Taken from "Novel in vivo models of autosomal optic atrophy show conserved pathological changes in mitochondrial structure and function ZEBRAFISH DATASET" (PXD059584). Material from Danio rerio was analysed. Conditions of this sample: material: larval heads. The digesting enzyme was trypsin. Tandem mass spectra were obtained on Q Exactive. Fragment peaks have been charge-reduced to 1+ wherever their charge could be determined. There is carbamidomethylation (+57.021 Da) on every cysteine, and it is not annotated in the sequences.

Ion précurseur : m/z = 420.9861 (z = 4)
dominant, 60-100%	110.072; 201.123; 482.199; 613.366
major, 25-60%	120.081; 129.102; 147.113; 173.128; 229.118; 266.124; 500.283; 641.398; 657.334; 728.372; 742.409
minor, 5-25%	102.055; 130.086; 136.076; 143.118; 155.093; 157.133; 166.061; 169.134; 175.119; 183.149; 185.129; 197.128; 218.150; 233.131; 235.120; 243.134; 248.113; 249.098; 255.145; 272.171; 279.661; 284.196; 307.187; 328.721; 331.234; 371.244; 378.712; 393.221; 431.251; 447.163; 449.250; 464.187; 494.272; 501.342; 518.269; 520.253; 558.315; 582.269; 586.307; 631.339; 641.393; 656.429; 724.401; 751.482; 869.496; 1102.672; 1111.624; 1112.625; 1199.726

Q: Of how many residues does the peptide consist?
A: 15 amino acid residues.

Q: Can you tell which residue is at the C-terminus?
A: That is lysine (K).

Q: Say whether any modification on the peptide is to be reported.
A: No modification to report.

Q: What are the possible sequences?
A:
1) HQTDPHTLHIGILAK (confidence 99%)

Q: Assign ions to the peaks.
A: 147.113 = y1, 218.150 = y2, 331.234 = y3, 501.342 = y5, 751.482 = y7, 1102.672 = y10, 1199.726 = y11, 266.124 = b2, 482.199 = b4, 129.102 = y1-H2O, 130.086 = y1-NH3, 201.123 = y2-NH3, 248.113 = b2-H2O, 249.098 = b2-NH3, 464.187 = b4-H2O, 284.196 = IGI internal, 449.250 = PHTL internal, 586.307 = PHTLH internal, 110.072 = imm(H)